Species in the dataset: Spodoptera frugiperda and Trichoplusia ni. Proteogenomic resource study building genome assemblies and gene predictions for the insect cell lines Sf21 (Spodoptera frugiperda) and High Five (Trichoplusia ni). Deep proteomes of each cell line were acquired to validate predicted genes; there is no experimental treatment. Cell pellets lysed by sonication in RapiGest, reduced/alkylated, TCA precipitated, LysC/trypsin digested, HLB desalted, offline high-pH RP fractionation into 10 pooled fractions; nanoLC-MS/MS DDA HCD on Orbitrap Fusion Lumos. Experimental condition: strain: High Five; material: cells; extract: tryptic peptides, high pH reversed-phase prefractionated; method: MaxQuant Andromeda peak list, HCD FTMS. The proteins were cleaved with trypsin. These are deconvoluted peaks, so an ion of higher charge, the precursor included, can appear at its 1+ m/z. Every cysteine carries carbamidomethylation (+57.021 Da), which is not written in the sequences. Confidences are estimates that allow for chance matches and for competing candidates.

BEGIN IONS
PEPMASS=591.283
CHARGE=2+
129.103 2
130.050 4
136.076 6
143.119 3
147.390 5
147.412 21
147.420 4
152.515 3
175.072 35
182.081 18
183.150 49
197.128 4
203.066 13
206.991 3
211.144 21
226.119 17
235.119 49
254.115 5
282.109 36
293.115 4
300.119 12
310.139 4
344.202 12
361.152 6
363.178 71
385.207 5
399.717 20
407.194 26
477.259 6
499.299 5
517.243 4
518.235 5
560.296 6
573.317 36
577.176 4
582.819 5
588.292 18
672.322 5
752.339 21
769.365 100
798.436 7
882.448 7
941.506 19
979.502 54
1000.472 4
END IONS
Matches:
1. DSPLPHQPQY (confident)
Share of listed intensity explained: 79%
Neutral mass: 1180.551 Da
Stretches of unproven order: D1-S2, P5-Q7
Peak assignments: 182.081 (y1); 310.139 (y2); 407.194 (y3); 769.365 (y6); 882.448 (y7); 979.502 (y8); 203.066 (b2); 300.119 (b3); 1000.472 (b9); 293.115 (y2-17); 517.243 (y4-18); 752.339 (y6-17); 282.109 (b3-18); 175.072 (a2); 183.150 (internal-PL-28); 211.144 (internal-PL); 226.119 (internal-QP); 235.119 (internal-PH); 363.178 (internal-PHQ); 573.317 (internal-PLPHQ); 588.292 (internal-PHQPQ); 136.076 (Imm-Y)